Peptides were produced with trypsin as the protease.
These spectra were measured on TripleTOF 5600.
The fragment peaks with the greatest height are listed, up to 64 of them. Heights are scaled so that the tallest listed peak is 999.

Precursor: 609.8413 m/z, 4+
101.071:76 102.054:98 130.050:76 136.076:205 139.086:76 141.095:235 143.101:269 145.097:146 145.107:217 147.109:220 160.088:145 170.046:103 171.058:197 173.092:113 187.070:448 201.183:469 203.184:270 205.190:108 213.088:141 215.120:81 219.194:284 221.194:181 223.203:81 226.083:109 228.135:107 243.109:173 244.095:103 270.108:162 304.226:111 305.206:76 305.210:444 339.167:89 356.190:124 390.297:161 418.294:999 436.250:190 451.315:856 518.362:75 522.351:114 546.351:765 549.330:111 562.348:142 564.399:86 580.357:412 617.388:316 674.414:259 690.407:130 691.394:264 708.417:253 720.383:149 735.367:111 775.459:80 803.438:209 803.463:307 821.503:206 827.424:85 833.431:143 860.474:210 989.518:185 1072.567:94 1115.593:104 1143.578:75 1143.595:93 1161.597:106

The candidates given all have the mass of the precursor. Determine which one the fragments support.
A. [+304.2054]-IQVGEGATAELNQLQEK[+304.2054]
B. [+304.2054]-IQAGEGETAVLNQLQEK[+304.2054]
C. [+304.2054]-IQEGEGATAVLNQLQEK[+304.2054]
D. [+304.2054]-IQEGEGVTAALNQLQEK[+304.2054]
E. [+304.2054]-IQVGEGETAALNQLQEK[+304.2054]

B, namely [+304.2054]-IQAGEGETAVLNQLQEK[+304.2054]. Looking at matched b and y ions, we get 7 for A, 11 for B, 8 for C, 6 for D and 7 for E.

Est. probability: 99%
Peak assignments: 451.315 [y1 +K[+304.2054]]; 580.357 [y2 +E]; 708.417 [y3 +Q]; 821.503 [y4 +L]; 418.294 [b1 +[+304.2054]-I]; 546.351 [b2 +Q]; 617.388 [b3 +A]; 674.414 [b4 +G]; 860.474 [b6 +EG]; 989.518 [b7 +E]; 1161.597 [b9 +TA]; 562.348 [y2-H2O]; 690.407 [y3-H2O]; 691.394 [y3-NH3]; 1143.595 [b9-H2O]; 390.297 [a1]; 518.362 [a2]; 145.097 [TA-CO internal]; 173.092 [TA internal]; 187.070 [GE internal]; 228.135 [LN internal]; 243.109 [NQ internal]; 356.190 [LNQ internal]; 101.071 [immonium Q]; 102.054 [immonium E]; 305.210 [tag ion]